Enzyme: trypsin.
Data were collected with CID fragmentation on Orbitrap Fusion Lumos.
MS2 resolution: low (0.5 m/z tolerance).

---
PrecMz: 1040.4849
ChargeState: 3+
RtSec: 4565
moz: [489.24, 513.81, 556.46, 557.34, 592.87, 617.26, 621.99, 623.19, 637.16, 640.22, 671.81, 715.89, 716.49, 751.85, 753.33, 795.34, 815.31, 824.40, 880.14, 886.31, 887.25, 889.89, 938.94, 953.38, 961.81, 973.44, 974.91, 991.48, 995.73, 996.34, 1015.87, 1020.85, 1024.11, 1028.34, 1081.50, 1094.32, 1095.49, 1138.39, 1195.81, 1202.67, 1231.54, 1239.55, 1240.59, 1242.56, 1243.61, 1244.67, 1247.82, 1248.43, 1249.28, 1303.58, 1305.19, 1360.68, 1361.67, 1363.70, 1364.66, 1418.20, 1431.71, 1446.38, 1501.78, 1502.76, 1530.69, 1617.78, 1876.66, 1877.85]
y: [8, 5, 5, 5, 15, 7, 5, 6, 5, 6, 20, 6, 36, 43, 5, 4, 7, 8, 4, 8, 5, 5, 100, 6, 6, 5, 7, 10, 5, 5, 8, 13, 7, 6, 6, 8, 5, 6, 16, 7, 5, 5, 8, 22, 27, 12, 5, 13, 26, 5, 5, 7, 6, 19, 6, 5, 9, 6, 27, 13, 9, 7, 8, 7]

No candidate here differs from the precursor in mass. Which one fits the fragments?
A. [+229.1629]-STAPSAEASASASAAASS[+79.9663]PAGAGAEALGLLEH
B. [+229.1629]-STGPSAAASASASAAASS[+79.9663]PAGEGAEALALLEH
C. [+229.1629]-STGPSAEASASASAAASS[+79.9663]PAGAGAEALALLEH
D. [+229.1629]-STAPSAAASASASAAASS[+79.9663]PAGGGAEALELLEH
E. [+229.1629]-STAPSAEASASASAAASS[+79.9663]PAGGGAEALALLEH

Option D. The number of matched b and y ions is 4 for A, 4 for B, 5 for C, 20 for D and 4 for E.

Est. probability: 0.85
Fragment assignments: 640.22 = y5 | 753.33 = y6 | 824.40 = y7 | 953.38 = y8 | 1081.50 = y10 | 1363.70 = y14 | 1530.69 = y15 | 1617.78 = y16 | 489.24 = b3 | 815.31 = b7 | 973.44 = b9 | 1202.67 = b12 | 1360.68 = b14 | 1431.71 = b15 | 751.85 = b16^2 | 991.48 = b21^2 | 1240.59 = b27^2 | 1305.19 = b28^2 | 1418.20 = b30^2 | 1231.54 = b27-H2O^2 | 716.49 = b15^2 or a6 | 1364.66 = y14 13C